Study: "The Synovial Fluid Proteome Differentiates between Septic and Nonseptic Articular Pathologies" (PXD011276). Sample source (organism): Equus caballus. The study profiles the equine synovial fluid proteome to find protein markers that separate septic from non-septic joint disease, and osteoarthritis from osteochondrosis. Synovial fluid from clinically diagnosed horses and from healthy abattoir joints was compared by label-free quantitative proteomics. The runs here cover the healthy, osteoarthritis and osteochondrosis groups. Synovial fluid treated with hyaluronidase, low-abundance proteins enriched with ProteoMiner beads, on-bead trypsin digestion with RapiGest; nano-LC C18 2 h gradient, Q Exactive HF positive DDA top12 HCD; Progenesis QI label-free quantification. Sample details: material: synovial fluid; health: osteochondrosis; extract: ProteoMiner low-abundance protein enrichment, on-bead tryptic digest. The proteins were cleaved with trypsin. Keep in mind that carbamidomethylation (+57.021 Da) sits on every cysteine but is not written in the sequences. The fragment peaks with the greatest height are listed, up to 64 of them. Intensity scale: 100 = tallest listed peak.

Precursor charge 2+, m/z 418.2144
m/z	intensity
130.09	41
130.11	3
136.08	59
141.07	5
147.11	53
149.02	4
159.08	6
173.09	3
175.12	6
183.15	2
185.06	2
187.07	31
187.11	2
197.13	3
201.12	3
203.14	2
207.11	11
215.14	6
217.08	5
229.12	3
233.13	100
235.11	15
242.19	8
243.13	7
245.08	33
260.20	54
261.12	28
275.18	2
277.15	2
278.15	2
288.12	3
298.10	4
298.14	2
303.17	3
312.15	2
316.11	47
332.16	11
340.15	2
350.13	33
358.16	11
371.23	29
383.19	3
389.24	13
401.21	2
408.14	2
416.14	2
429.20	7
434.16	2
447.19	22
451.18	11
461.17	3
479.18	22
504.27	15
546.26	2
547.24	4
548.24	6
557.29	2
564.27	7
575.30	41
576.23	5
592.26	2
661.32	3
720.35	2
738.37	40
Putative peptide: YPAEDIK (confidence 50%); else YPADEIK (confidence 25%); else PYAEDIK (confidence 10%)
Assignments (best match): 130.09 = y_1-17, 136.08 = Y immonium, 147.11 = y_1, 201.12 = int DI-28, 217.08 = int ED-28, 229.12 = int DI, 233.13 = a_2, 242.19 = y_2-18, 245.08 = int ED, 260.20 = y_2, 261.12 = b_2, 298.10 = int AED-18, 298.14 = int PAE, 316.11 = int AED, 332.16 = b_3, 340.15 = int EDI-18, 358.16 = int EDI, 429.20 = int AEDI, 504.27 = y_4, 548.24 = a_5, 557.29 = y_5-18, 575.30 = y_5, 576.23 = b_5